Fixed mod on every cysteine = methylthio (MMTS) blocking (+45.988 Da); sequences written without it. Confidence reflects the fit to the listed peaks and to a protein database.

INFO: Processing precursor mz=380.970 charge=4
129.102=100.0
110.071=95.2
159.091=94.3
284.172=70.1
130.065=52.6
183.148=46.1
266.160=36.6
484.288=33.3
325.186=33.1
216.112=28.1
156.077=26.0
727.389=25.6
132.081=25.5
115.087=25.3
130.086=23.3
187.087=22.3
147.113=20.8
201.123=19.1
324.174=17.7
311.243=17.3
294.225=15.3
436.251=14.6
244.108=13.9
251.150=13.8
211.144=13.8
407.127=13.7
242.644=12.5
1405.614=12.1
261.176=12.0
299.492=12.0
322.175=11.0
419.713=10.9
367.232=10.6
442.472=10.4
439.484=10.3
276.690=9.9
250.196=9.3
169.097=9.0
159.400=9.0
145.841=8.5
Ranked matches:
1. IKPLNVEGWSIHK - 0.90
Calculated monoisotopic mass: 1519.8511 Da
Cleavages seen: 4 of 12
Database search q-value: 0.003
Stretches of unproven order: I1-E7, G8-W9, S10-I11
Peak assignments: 110.071: imm H, 129.102: y1-18, 130.086: y1-17, 147.113: y1, 159.091: imm W, 266.160: y2-18, 284.172: y2, 311.243: a3, 325.186: int PLN, 419.713: y7-18^2, 484.288: y4, 727.389: y6

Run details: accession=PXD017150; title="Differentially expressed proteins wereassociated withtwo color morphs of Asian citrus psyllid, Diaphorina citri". The material is from Diaphorina citri. Digestion: trypsin. The measurements were made on Q Exactive.